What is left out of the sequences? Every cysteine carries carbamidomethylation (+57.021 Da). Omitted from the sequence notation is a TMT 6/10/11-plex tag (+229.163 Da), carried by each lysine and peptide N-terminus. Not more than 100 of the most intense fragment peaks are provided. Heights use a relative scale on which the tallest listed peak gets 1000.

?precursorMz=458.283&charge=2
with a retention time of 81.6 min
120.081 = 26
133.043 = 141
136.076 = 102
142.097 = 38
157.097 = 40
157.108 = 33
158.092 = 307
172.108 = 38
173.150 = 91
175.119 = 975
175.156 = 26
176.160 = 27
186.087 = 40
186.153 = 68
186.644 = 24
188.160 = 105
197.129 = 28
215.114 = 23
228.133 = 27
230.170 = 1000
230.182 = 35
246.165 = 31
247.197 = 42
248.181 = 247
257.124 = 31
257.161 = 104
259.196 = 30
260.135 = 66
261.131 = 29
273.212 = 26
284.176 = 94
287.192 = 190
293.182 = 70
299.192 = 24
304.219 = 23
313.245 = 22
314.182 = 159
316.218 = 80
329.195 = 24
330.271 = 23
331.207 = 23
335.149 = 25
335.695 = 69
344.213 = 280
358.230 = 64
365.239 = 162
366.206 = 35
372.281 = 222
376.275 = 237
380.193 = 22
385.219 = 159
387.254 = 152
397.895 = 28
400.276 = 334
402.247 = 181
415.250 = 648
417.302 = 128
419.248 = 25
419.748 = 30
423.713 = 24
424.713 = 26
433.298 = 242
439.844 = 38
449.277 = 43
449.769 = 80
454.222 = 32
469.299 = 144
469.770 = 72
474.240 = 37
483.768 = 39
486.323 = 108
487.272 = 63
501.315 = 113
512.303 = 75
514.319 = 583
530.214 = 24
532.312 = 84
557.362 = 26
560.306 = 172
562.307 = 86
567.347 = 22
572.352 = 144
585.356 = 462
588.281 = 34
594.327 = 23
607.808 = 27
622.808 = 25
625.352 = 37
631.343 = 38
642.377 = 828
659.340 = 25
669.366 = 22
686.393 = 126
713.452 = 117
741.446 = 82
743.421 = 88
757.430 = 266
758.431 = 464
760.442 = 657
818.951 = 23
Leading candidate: NAVAGVR
ID confidence: secure, 99%
PTMs: only the fixed ones
Calculated monoisotopic mass: 914.5501 Da
Explained intensity: 53%
Bond coverage: 6 of 6
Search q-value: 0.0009
Organism: Homo sapiens
Measured neutral mass: 914.551 Da
Order not shown by the fragments: none
Identified fragments: internal-GV at 157.097; y1-H2O at 157.108; y1-NH3 at 158.092; y1 at 175.119; internal-VAG at 228.133; whole tag at 230.170; y2-NH3 at 257.161; y3-NH3 at 314.182; a1 at 316.218; y3 at 331.207; b1 at 344.213; y4-NH3 at 385.219; a2 at 387.254; y4 at 402.247; b2 at 415.250; p-H2O²⁺ at 449.277; p-NH3²⁺ at 449.769; a3 at 486.323; y5 at 501.315; b3 at 514.319; a4 at 557.362; b4-H2O at 567.347; y6 at 572.352; b4 at 585.356; b5-NH3 at 625.352; b5 at 642.377; a6 at 713.452; b6 at 741.446

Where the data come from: The specimen is from Homo sapiens. Sample details: material: lung tissue; clinical group: never-smoker lung adenocarcinoma without EGFR or ALK alteration; extract: tryptic peptides, high-pH reversed-phase fraction, global proteome; fraction: 11. Digestion of the proteins employed trypsin. Spectra were acquired by HCD fragmentation; the instrument was Q Exactive.